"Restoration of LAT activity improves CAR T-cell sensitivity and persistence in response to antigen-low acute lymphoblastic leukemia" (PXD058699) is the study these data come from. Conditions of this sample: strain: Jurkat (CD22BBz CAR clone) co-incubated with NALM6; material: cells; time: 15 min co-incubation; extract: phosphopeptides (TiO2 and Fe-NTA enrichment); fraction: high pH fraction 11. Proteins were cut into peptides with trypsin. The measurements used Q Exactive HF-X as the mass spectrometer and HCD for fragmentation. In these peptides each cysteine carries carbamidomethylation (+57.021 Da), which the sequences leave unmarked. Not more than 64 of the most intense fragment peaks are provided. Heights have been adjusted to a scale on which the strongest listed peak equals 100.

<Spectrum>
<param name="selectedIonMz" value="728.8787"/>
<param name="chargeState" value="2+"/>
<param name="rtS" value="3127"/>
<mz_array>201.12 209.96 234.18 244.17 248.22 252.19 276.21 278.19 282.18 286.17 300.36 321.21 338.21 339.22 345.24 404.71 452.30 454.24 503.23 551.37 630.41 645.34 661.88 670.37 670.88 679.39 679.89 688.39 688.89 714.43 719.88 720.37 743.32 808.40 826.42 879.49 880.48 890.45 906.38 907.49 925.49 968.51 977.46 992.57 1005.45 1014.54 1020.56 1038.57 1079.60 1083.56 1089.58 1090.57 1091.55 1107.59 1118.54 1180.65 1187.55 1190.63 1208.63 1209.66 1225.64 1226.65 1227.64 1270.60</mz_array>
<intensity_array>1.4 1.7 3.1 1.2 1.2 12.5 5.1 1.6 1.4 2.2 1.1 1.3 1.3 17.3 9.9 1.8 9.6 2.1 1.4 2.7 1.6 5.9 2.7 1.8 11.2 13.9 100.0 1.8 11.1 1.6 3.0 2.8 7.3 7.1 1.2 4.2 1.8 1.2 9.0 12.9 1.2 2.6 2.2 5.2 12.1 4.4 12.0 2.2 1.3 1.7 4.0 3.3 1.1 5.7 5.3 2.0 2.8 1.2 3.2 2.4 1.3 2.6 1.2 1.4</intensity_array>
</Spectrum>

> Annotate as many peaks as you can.
201.12 is int(LS); 234.18 is y_2-H2O; 248.22 is a_2; 252.19 is y_2; 276.21 is b_2; 321.21 is y_3-H2O; 339.22 is y_3; 345.24 is b_3-H3PO4; 404.71 is b_7-H3PO4 2+; 452.30 is y_4; 454.24 is b_8-H3PO4 2+; 503.23 is b_8 2+; 551.37 is y_5; 645.34 is b_6-H3PO4; 679.89 is parent-H3PO4 2+; 714.43 is y_6; 719.88 is parent-H2O 2+; 720.37 is parent-NH3 2+; 743.32 is b_6; 808.40 is b_7-H3PO4; 906.38 is b_7; 977.46 is a_8; 1005.45 is b_8; 1014.54 is y_9; 1020.56 is b_9-H3PO4; 1083.56 is y_10-H3PO4; 1107.59 is b_10-H3PO4; 1118.54 is b_9; 1187.55 is b_10-H2O; 1208.63 is b_11-H3PO4

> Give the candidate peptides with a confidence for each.
R[+6.0201]LS[+79.9663]GNEYVLSTK[+4.0251] - very strong

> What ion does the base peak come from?
m/z 679.89 represents parent-H3PO4 2+, namely the whole peptide after loss of phosphoric acid.

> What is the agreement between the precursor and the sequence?
Compared with the calculated m/z (728.8757), the error amounts to +4.2 ppm.

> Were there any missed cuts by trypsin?
No missed cleavages.